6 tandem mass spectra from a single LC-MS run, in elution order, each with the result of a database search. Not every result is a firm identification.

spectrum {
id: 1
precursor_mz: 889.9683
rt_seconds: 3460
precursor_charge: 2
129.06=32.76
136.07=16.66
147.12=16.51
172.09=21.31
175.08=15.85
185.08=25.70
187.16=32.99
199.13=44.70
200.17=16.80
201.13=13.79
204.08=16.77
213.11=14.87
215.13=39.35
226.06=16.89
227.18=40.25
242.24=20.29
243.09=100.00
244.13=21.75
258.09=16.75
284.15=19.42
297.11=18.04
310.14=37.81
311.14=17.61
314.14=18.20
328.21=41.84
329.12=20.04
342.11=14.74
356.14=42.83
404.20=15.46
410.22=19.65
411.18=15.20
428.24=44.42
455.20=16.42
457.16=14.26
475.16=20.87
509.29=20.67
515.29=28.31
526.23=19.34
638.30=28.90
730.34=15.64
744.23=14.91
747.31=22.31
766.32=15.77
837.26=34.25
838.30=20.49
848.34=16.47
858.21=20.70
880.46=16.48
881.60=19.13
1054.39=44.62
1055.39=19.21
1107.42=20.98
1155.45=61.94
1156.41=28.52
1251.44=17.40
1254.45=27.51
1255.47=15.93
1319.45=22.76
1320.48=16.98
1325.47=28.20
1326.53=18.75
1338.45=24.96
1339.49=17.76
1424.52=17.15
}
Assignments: 199.13 -> a2+, 328.21 -> b3+, 227.18 -> b2+, 310.14 -> b3-H2O+, 837.26 -> y7+, 129.06 -> y1-H2O+, 638.30 -> y5+, 1338.45 -> y13+, 1107.42 -> y10+, 475.16 -> y4+, 838.30 -> y7+ isotope, 1339.49 -> y13+ isotope, 1251.44 -> y12+, 136.07 -> Y immonium, 147.12 -> y1+, 766.32 -> y6+, 404.20 -> y3+, 457.16 -> y4-H2O+
Assignment: IITISGSGNVAQYAAE[Carbamidomethyl]K, 60%

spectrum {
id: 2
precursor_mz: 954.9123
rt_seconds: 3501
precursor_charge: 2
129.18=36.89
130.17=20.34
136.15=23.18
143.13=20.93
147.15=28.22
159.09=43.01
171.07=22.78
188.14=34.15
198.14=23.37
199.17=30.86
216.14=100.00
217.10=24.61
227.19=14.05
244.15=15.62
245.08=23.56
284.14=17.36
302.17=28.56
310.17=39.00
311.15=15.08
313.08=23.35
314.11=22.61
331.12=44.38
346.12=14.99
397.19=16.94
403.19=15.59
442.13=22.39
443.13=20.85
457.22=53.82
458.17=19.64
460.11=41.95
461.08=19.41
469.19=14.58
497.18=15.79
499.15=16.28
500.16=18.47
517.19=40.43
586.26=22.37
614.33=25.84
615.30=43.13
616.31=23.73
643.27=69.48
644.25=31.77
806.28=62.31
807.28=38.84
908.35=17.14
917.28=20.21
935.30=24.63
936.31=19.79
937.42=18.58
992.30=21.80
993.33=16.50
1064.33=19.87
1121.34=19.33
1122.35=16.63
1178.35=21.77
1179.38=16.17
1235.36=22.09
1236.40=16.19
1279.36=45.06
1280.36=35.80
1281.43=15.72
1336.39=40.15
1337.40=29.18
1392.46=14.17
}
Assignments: 216.14 -> b2+, 643.27 -> y5+, 806.28 -> y6+, 457.22 -> y3+, 1279.36 -> y10+, 331.12 -> b3+, 517.19 -> b4+, 310.17 -> y2+, 807.28 -> y6+ isotope, 129.18 -> y1-H2O+, 1280.36 -> y10+ isotope, 188.14 -> a2+, 644.25 -> y5+ isotope, 147.15 -> y1+, 935.30 -> y7+, 198.14 -> b2-H2O+, 313.08 -> b3-H2O+, 136.15 -> Y immonium, 586.26 -> y4+, 1178.35 -> y9+, 1064.33 -> y8+, 458.17 -> y3+ isotope, 500.16 -> b4-NH3+, 499.15 -> b4-H2O+, 1179.38 -> y9+ isotope
Assignment: NTDE[Carbamidomethyl]ITNEEYGEFYK, 45%; else NTDEITNE[Carbamidomethyl]EYGEFYK, 15%; else NTDEITNEE[Carbamidomethyl]YGEFYK, 15%

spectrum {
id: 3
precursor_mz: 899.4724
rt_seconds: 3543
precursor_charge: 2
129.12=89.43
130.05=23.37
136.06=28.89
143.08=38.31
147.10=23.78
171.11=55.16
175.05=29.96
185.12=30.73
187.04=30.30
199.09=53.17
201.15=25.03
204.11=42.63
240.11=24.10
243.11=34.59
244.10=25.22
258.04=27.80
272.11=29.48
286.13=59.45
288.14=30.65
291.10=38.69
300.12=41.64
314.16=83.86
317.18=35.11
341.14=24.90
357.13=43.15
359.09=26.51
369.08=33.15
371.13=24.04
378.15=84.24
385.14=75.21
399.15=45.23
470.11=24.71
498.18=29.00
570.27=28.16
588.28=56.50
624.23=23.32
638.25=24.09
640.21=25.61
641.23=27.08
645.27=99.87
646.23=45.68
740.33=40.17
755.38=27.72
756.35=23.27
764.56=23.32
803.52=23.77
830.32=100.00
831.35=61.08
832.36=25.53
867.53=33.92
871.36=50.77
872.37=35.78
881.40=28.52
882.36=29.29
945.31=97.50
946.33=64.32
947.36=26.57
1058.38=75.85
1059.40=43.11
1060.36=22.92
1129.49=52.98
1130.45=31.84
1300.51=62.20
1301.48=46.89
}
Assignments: none made
Assignment: no confident match

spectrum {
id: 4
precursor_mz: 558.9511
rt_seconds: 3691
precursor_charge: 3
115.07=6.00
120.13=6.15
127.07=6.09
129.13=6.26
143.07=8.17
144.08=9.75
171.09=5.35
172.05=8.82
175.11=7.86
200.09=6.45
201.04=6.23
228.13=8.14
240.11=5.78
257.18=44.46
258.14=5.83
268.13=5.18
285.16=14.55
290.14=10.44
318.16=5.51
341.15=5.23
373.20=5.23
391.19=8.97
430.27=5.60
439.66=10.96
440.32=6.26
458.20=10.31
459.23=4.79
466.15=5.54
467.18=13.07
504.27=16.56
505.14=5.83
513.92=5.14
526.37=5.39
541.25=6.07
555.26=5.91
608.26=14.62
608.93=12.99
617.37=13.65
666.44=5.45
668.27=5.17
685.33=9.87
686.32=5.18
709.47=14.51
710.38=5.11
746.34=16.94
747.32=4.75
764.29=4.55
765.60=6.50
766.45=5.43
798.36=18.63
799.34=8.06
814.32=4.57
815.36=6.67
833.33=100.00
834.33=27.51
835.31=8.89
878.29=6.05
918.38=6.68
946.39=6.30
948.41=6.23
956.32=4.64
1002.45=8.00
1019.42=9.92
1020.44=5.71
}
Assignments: 257.18 -> y2-NH3+, 504.27 -> y9++, 467.18 -> b9-H2O++, 439.66 -> y8++, 458.20 -> y4-H2O+, 391.19 -> y7++, 228.13 -> b2+, 175.11 -> y1+, 200.09 -> a2+, 129.13 -> b1+, 440.32 -> b4+, 878.29 -> y8+, 555.26 -> b5+, 341.15 -> b3+
Assignment: [Carbamidomethyl]-AVLVDLEPGTM[Oxidation]DSVR, 70%

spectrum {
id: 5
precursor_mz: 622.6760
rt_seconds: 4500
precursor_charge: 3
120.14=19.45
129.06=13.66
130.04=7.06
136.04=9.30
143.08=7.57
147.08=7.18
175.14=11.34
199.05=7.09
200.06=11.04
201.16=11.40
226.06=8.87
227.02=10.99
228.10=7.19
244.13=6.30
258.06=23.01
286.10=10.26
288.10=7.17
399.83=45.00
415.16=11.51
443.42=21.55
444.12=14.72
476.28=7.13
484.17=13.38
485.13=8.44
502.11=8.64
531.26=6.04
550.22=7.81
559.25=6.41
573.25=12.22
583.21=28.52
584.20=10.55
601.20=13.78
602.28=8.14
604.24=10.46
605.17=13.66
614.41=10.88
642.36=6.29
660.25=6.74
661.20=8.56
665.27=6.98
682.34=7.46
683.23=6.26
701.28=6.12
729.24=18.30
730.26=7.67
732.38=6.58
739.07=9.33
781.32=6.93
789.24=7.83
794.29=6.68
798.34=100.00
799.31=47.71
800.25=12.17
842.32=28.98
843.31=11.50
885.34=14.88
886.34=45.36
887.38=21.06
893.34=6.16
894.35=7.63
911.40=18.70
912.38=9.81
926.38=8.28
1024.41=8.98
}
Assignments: 798.34 -> y7+, 799.31 -> y7+ isotope, 399.83 -> y7++, 842.32 -> b7+, 583.21 -> b5-H2O+ or b10++, 258.06 -> a2+, 911.40 -> y8+, 729.24 -> b6+, 601.20 -> b5+, 484.17 -> b4-H2O+, 573.25 -> y5+, 415.16 -> b3+, 843.31 -> b7+ isotope, 175.14 -> y1+, 286.10 -> b2+, 912.38 -> y8+ isotope, 1024.41 -> y9+, 502.11 -> b4+, 730.26 -> b6+ isotope, 781.32 -> y7-NH3+, 701.28 -> y6+
Assignment: [Carbamidomethyl]-DIESVQIIIPQNQVGR, 45%; else D[Carbamidomethyl]IESVQIIIPQNQVGR, 25%

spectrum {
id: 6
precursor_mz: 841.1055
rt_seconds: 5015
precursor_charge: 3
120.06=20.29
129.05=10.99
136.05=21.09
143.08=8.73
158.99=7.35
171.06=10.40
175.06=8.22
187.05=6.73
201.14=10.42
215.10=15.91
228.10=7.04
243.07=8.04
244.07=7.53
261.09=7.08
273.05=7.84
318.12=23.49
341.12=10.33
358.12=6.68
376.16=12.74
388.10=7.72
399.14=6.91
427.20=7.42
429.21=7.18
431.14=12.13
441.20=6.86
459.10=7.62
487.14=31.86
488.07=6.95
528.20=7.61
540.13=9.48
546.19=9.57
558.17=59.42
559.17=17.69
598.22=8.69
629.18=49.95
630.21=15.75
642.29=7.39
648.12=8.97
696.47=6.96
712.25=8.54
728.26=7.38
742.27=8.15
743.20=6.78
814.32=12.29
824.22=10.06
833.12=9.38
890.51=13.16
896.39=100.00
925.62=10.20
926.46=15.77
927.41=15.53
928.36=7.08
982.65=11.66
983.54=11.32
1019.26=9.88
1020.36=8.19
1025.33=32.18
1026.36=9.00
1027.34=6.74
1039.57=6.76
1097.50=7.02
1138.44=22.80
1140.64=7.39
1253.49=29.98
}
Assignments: 558.17 -> b5+, 318.12 -> y3+, 559.17 -> b5+ isotope, 215.10 -> a2+, 926.46 -> y16++, 890.51 -> y15++, 431.14 -> y4+, 982.65 -> y17++, 129.05 -> y1-H2O+, 540.13 -> b5-H2O+, 833.12 -> y14++, 648.12 -> y11++, 742.27 -> b7+, 243.07 -> b2+, 261.09 -> y2+, 1097.50 -> b10-NH3+, 358.12 -> b3+
Assignment: ELDSLLADEQLSH[Carbamidomethyl]C[Carbamidomethyl]PVLILGNK, 40%; else ELDSLLADE[Carbamidomethyl]QLSHC[Carbamidomethyl]PVLILGNK, 5%

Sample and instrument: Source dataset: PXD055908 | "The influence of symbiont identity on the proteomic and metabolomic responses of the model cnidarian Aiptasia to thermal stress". Sample: Exaiptasia diaphana. Protease: trypsin. Mass spectrometer Orbitrap Fusion Lumos, fragmentation HCD. Fragment tolerance: 0.5 m/z.